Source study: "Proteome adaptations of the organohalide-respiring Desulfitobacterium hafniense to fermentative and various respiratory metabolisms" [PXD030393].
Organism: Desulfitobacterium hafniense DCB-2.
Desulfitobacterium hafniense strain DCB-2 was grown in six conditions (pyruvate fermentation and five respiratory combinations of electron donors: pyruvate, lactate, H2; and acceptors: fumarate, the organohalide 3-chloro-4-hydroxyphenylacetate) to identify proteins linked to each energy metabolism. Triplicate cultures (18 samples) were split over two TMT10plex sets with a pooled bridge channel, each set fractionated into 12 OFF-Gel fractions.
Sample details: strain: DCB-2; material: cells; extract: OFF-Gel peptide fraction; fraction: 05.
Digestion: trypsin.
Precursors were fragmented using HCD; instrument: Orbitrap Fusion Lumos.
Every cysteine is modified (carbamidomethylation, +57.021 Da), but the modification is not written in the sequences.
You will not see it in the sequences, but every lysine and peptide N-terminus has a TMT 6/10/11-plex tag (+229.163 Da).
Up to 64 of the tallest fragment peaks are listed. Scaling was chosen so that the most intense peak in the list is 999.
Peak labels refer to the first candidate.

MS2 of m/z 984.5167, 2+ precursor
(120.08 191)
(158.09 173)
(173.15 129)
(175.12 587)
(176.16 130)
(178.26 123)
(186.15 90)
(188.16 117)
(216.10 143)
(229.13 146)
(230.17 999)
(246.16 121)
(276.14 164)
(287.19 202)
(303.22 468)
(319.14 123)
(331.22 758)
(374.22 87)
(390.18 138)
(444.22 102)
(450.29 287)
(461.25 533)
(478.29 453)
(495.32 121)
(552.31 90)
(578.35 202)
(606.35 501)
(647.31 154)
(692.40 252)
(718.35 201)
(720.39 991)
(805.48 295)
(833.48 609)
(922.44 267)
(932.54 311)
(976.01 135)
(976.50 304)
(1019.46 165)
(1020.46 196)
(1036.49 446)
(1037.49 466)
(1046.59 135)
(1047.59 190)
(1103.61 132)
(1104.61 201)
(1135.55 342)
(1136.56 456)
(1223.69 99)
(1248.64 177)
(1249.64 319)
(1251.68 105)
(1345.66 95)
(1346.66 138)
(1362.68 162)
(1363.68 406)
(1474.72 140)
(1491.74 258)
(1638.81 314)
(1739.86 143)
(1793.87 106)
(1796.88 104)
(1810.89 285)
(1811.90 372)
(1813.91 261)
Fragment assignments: 175.12 y1, 246.16 y2, 374.22 y3, 461.25 y4, 647.31 y6, 718.35 y7, 922.44 y9, 1036.49 y10, 1135.55 y11, 1248.64 y12, 1362.68 y13, 331.22 b1, 478.29 b2, 606.35 b3, 720.39 b4, 833.48 b5, 932.54 b6, 1046.59 b7, 1103.61 b8, 158.09 y1-NH3, 229.13 y2-NH3, 444.22 y4-NH3, 1019.46 y10-NH3, 1345.66 y13-NH3, 303.22 a1, 450.29 a2, 578.35 a3, 692.40 a4, 805.48 a5, 976.01 p-NH3²⁺, 216.10 internal SQ, 276.14 internal FQ, 319.14 internal NGF, 390.18 internal FQN, 120.08 immonium F, 230.17 intact tag, 976.50 p-NH3²⁺ isotope, 1020.46 y10-NH3 isotope, 1037.49 y10 isotope, 1136.56 y11 isotope, 1346.66 y13-NH3 isotope
Candidates:
  TFQNLVNGFAGESQAR 0.99
PTMs: only the fixed ones | Formula: C83[13C]4H135N24[15N]O27 | Theoretical neutral mass: 1967.0064 Da | Backbone bonds with an ion: 14 of 15 | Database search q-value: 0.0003 | Species: Desulfitobacterium hafniense